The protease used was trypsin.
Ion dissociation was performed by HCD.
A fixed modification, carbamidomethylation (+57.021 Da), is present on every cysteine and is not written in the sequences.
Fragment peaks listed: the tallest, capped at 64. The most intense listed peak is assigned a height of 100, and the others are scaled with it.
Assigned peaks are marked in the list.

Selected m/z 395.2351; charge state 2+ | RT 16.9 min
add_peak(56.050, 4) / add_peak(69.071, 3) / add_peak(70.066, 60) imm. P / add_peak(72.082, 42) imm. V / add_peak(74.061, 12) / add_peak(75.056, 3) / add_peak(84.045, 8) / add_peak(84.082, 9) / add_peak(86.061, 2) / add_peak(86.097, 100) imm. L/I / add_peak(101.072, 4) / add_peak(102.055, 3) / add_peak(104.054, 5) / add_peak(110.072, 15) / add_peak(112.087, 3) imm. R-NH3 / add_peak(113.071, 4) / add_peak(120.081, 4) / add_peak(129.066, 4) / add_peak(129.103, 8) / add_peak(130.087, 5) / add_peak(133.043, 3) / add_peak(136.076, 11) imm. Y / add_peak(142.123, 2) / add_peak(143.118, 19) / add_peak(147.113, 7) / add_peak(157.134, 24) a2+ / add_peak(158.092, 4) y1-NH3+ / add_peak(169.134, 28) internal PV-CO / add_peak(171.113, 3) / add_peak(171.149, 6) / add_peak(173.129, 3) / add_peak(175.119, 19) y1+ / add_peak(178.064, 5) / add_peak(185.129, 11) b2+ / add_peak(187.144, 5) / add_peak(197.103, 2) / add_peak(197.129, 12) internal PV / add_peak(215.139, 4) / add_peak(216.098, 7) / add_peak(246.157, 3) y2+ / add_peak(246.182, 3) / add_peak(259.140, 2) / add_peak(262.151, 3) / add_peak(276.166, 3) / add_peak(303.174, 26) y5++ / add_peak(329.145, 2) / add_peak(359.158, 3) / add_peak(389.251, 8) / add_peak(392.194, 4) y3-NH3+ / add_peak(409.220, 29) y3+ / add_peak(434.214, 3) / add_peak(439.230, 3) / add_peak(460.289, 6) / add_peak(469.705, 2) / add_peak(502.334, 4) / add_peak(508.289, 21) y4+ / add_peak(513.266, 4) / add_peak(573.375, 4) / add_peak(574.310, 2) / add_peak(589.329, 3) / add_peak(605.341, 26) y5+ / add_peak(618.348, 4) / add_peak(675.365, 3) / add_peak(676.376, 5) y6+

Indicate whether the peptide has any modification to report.
No, none to report.

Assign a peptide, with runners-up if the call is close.
IAPVYAR [firm]

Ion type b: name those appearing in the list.
b2.